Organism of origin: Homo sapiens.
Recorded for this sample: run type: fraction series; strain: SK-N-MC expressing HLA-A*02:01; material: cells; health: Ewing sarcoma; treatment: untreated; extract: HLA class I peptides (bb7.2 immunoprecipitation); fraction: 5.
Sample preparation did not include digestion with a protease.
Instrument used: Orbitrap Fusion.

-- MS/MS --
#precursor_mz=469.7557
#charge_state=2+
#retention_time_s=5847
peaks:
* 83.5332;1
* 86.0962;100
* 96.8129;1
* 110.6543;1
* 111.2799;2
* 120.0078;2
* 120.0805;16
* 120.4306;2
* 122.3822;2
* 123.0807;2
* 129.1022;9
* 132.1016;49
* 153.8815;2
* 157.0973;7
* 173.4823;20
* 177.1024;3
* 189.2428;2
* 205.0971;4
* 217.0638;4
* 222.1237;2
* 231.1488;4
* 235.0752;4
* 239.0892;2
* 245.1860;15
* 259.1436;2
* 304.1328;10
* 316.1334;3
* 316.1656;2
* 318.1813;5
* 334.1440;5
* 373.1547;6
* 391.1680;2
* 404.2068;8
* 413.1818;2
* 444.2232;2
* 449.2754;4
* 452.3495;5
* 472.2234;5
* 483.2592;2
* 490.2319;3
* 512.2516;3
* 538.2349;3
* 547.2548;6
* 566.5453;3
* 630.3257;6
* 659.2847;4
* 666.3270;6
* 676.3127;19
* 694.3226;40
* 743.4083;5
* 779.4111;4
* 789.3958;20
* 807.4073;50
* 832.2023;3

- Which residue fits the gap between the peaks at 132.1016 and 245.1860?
  The gap comes to 113.0844. The residue that fits is leucine or isoleucine (L/I), residue mass 113.0841.

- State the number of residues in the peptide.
  Number of residues: 9.

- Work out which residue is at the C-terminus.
  L/I, leucine or isoleucine.

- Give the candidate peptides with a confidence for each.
  GVM[+15.9949]SVGFLL
Estimated confidence: 95%
Also possible: DKM[+15.9949]VGFII (prob. 5%)

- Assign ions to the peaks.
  {"86.0962": "L/I immonium", "120.0805": "F immonium", "129.1022": "a2+", "132.1016": "y1+", "157.0973": "b2+", "177.1024": "internal GF-CO", "205.0971": "internal GF", "217.0638": "internal M[+15.9949]S-H2O", "235.0752": "internal M[+15.9949]S", "245.1860": "y2+", "304.1328": "b3+", "316.1334": "internal VM[+15.9949]S-H2O", "318.1813": "internal GFL", "334.1440": "internal VM[+15.9949]S", "373.1547": "b4-H2O+", "391.1680": "b4+", "449.2754": "y4+", "472.2234": "b5-H2O+", "483.2592": "b6-CH4SO+", "490.2319": "b5+", "547.2548": "b6+", "630.3257": "b7-CH4SO+", "666.3270": "a7+", "676.3127": "b7-H2O+", "694.3226": "b7+", "743.4083": "b8-CH4SO+", "779.4111": "a8+", "789.3958": "b8-H2O+", "807.4073": "b8+"}

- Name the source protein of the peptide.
  Cytosolic Fe-S cluster assembly factor NUBP1 (NUBP1, P53384), residues 127 to 135.

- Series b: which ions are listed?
  b2, b3, b4, b5, b6, b7 and b8.